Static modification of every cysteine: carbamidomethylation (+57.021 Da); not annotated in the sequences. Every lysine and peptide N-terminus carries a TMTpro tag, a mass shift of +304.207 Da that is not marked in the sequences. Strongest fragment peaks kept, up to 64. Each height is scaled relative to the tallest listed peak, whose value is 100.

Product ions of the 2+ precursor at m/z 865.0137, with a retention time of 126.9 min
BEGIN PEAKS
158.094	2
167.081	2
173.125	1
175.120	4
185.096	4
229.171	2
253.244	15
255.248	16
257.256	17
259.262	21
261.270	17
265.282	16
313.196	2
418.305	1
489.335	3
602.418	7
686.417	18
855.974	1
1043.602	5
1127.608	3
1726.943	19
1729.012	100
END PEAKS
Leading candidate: LALPQTDPSLLTR [90%]
Mods: only the fixed ones | Mass error: +1.3 ppm | Share of listed intensity explained: 51% | Bonds covered: 5 of 12 | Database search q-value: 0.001 | Protein match: HEAT repeat-containing protein 1 (Heatr1, A0A8C2MP98) | Organism: Cricetulus griseus | Stretches of unproven order: P4-D7, P8-T12
Fragment ions:
| m/z | ion |
|---|---|
| 175.12 | y1 |
| 686.42 | y6 |
| 1127.61 | y10 |
| 418.31 | b1 |
| 489.34 | b2 |
| 602.42 | b3 |
| 1043.60 | b7 |
| 158.09 | y1-NH3 |
| 1729.01 | precursor |

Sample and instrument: Species of origin: Cricetulus griseus. The sample: run type: fraction series; strain: CHO-K1 GS; material: cells; extract: tryptic peptides, high pH reversed-phase fraction; fraction: fraction 3. Digestion: trypsin. MS/MS acquired on timsTOF Pro.